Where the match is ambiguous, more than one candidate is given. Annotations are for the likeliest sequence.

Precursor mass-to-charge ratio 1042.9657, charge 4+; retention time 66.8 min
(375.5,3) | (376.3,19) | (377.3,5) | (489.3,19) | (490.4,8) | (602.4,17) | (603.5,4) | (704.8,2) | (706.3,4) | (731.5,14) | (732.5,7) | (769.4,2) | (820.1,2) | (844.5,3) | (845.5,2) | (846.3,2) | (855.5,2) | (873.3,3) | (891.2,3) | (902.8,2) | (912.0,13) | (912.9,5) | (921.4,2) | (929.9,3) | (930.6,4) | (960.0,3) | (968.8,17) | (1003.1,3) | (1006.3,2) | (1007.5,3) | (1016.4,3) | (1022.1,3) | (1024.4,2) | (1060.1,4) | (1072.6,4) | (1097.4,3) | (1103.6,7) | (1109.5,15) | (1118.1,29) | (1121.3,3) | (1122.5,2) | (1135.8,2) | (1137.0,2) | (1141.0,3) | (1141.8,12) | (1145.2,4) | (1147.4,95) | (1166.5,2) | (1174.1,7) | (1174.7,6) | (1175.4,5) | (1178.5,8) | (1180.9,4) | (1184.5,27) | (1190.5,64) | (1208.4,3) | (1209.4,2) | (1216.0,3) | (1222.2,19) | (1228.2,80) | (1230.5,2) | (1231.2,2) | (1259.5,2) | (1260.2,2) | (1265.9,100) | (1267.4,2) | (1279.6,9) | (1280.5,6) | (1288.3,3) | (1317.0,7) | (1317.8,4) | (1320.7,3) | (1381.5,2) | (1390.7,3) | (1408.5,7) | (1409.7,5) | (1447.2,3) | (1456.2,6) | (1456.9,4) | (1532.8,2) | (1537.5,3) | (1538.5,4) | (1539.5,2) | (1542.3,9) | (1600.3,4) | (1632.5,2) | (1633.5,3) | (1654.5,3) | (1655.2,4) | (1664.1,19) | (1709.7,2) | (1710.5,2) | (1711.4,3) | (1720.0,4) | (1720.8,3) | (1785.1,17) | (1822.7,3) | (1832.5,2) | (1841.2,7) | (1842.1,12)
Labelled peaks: 376.3 y1 +K(tmt), 489.3 y2 +I, 602.4 y3 +L, 731.5 y4 +E, 844.5 y5 +L, 1174.1 y18++, 1288.3 y20++ +DL, 706.3 b4, 1408.5 b12, 1537.5 b13 +E, 1709.7 b15 +GD, 1822.7 b16 +L, 912.0 b16++, 968.8 b17++ +L, 1141.0 b20++ +DDD, 1190.5 b10-H2O, 377.3 y1 M+1, 490.4 y2 M+1, 603.5 y3 M+1, 732.5 y4 M+1
Sequence: (tmt)-MESEGGADDSAEEGDLLDDDDNEDRGDDQLELIK(tmt)
Match confidence: 0.99
Modifications: a TMT 6/10/11-plex tag on the N-terminus and a TMT 6/10/11-plex tag on K34; Precursor error: -2.5 ppm; Intensity explained: 25%; Backbone bonds with an ion: 13 of 33; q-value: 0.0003; Measured neutral mass: 4167.834 Da; Order not fixed by the main ion series: M1-E4, G5-E12, D21-Q29

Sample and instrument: Organism(s): Homo sapiens. Experimental condition: material: nuclear lysate; extract: streptavidin enrichment of biotin-tagged chromatin proteins. The digestion used trypsin. The mass spectrometer used was LTQ Orbitrap, with CID as the fragmentation method. Fragment masses are of low resolution, good to about 0.5 m/z.